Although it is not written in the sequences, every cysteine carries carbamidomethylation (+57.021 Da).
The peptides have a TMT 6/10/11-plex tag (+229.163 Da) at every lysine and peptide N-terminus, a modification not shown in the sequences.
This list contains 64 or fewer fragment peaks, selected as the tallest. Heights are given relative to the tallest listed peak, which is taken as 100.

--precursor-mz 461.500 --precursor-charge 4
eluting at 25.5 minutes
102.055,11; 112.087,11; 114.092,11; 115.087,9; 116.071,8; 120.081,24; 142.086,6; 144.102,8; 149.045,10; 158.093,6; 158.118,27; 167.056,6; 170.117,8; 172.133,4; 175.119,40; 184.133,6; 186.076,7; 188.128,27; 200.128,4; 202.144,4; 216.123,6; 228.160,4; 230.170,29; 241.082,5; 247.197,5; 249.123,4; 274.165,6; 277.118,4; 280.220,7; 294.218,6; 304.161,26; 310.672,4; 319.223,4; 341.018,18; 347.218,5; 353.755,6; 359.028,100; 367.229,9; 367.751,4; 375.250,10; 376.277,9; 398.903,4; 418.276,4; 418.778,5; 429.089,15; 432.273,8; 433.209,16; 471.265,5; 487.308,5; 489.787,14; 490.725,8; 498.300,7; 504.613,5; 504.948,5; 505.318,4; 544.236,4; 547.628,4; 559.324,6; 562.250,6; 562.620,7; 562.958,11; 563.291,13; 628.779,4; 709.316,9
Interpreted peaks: 175.12 y_1+ +R | 304.16 y_2+ +E | 433.21 y_3+ +E | 562.25 y_4+ +E | 709.32 y_5+ +F | 490.73 y_7++ +DR | 628.78 y_9++ +FE | 294.22 b_1++ +K | 367.75 b_2++ +F | 432.27 b_3++ +E | 489.79 b_4++ +D | 158.09 y_1-NH3+ | 544.24 y_4-H2O+ | 559.32 b_5-NH3++ | 102.06 immonium E | 112.09 immonium R-NH3 | 120.08 immonium F | 230.17 tag ion
Sequence: KFEDRFEEER
Probability: 99%
Chemical formula: C76[13C]8H129N19[15N]2O25
Theoretical neutral mass: 1841.9678 Da
Source protein: Protein FAM13A (Fam13a, Q8BGI4)
Location: 351-360
Protein's organism: Mus musculus
Neutral mass: 1841.971 Da
Residues the ladder does not order: none

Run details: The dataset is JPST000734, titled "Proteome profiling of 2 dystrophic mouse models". Organism(s): Mus musculus. Sample conditions: strain: C57BL/6 background; material: tibialis anterior muscle; health: mixed: healthy and Duchenne muscular dystrophy models; multiplexed genotypes: wild type, mdx, mdx52 (3 mice each); fraction: IEF fraction 59. Enzyme: trypsin. Recorded with HCD fragmentation (instrument: Q Exactive).